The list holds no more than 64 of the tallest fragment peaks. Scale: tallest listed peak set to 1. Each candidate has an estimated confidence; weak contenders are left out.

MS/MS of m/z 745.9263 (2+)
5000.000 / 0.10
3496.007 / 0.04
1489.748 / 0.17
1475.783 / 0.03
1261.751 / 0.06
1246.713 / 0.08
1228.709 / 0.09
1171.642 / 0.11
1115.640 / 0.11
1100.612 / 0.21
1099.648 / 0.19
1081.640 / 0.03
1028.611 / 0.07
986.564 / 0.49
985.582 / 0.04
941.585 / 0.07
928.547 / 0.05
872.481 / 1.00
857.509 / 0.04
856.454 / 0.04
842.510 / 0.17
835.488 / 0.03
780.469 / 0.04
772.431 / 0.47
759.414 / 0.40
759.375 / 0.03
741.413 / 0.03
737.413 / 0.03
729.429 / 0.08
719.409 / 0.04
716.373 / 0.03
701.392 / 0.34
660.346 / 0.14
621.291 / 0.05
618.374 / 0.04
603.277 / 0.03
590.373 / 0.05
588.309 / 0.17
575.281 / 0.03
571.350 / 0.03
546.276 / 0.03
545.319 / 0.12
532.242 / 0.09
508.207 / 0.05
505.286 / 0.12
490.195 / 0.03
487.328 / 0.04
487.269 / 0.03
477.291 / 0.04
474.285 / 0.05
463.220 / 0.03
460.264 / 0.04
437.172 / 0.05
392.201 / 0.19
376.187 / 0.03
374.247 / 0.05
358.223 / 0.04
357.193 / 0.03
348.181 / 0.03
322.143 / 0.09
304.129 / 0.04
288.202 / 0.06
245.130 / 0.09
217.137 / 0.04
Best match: MLFLLTALNADIR (almost certain)
Elemental formula: C68H115N17O18S | Theoretical neutral mass: 1489.8327 Da | Bonds covered: 8 of 12 | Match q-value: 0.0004 | Neutral mass: 1489.838 Da
Labelled peaks: 986.564: y9+, 772.431: y7+, 701.392: y6+, 392.201: b3+, 1099.648: y10+, 588.309: y5+, 505.286: b4+, 1228.709: y11-H2O+, 245.130: b2+, 1246.713: y11+, 288.202: y2+, 590.373: a5+, 487.328: internal LFLL, 217.137: a2+, 719.409: b6+, 477.291: a4+, 618.374: b5+, 856.454: y8-NH3+, 737.413: parent-NH3++, 1081.640: y10-H2O+, 487.269: b4-H2O+

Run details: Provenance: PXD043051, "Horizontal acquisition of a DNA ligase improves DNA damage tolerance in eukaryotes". Species sampled: Adineta vaga. Recorded for this sample: material: whole animal soluble protein extract. The peptides result from digestion with trypsin. MS/MS acquired on timsTOF Pro.